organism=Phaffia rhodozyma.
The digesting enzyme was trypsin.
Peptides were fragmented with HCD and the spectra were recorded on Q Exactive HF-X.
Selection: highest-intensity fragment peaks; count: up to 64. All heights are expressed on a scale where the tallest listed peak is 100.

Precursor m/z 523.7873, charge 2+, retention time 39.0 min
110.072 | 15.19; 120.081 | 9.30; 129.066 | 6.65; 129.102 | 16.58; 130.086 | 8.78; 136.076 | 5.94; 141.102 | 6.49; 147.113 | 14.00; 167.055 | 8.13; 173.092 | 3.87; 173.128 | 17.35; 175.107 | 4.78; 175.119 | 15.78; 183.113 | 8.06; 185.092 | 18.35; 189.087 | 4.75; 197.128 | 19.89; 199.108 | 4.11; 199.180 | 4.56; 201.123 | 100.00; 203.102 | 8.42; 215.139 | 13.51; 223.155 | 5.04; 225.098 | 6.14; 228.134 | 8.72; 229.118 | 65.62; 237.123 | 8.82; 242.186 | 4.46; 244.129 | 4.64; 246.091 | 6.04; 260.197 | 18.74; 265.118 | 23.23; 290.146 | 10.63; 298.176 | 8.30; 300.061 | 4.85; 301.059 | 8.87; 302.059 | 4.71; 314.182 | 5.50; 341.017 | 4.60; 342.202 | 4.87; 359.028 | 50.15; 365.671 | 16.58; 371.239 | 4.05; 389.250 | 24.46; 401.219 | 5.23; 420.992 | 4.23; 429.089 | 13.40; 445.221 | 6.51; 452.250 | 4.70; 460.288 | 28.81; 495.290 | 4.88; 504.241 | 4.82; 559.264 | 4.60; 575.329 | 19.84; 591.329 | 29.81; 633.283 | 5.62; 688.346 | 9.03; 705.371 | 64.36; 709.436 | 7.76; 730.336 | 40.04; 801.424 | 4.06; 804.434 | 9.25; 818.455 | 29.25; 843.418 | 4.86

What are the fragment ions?
a2 (201.123), b2 (229.118), y5 (705.371), y4 (591.329), y6 (818.455), y3 (460.288), y2 (389.250), y1-18 (129.102), y1 (147.113), y5-17 (688.346), y1-17 (130.086), int. IN (228.134), int. MAK[+114.0429] (445.221), int. NM (246.091), int. AK[+114.0429] (314.182), y6-17^2+ (401.219), b3 (342.202), int. NMAK[+114.0429] (559.264), y6-17 (801.424), y2-18 (371.239)

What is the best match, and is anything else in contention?
DLINMAK[+114.0429]K
Reliability: 99%

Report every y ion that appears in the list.
y1, y2, y3, y4, y5 and y6.

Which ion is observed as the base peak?
The peak at m/z 201.123 comes from a2, that is, the first 2 residues (DL), charge 1+, minus CO.

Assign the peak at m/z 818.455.
The identity of the m/z 818.455 peak is y6: the last 6 residues (INMAKK), charge 1+.